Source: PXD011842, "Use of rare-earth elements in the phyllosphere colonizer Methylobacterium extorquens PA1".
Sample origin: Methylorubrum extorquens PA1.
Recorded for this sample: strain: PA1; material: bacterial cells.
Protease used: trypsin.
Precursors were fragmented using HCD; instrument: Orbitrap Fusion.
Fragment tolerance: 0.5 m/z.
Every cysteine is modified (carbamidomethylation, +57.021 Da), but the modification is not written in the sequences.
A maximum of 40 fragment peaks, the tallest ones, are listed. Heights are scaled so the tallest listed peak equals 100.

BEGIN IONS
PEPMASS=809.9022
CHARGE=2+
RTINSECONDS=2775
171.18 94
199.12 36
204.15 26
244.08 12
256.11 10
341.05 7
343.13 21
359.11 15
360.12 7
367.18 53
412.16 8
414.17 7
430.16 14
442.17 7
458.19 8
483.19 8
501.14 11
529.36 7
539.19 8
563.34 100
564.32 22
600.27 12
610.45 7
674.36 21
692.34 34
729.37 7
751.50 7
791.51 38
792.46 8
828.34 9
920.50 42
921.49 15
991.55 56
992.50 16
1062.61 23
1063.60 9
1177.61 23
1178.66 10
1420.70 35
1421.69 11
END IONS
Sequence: VVGGEDAAEVEPVYGK
Chance of being right: 99%
Modified residues: none
Molecular formula: C71H111N17O26
Monoisotopic mass: 1617.7886 Da
Backbone bonds with an ion: 11 of 15
Observed mass: 1617.790 Da
Order taken from the database: G4-E5, P12-V13, G15-K16
Peak assignments:
- 171.18: a2
- 199.12: b2
- 204.15: y2
- 256.11: b3
- 367.18: y3
- 414.17: a5
- 442.17: b5
- 529.36: a6
- 539.19: b6-H2O
- 563.34: y5
- 564.32: y5 isotope
- 600.27: a7
- 610.45: b7-H2O
- 674.36: y6-H2O
- 692.34: y6
- 751.50: y15-H2O++
- 791.51: y7
- 792.46: y7 isotope
- 828.34: b9
- 920.50: y8
- 921.49: y8 isotope
- 991.55: y9
- 992.50: y9 isotope
- 1062.61: y10
- 1063.60: y10 isotope
- 1177.61: y11
- 1178.66: y11 isotope
- 1420.70: y14
- 1421.69: y14 isotope